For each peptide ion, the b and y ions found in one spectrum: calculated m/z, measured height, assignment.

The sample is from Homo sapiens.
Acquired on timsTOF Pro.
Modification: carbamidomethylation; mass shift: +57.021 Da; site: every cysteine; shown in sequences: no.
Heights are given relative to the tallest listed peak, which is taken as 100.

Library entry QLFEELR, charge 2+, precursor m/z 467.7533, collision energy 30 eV
288.2030 <58> <y2>
417.2456 <48> <y3>
546.2882 <32> <y4>
693.3566 <100> <y5>
806.4407 <39> <y6>

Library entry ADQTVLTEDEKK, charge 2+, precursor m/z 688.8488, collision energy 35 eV
416.1776 <75> <b4>
515.2460 <100> <b5>
648.3199 <87> <y5>
749.3676 <42> <y6>
862.4517 <76> <y7>
961.5201 <40> <y8>
1062.5677 <92> <y9>
1190.6263 <53> <y10>

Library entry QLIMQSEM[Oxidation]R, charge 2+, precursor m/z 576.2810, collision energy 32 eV
355.2340 <64> <b3>
538.2289 <100> <y4>
666.2875 <68> <y5>
797.3281 <57> <y6>
910.4121 <71> <y7>
1023.4962 <27> <y8>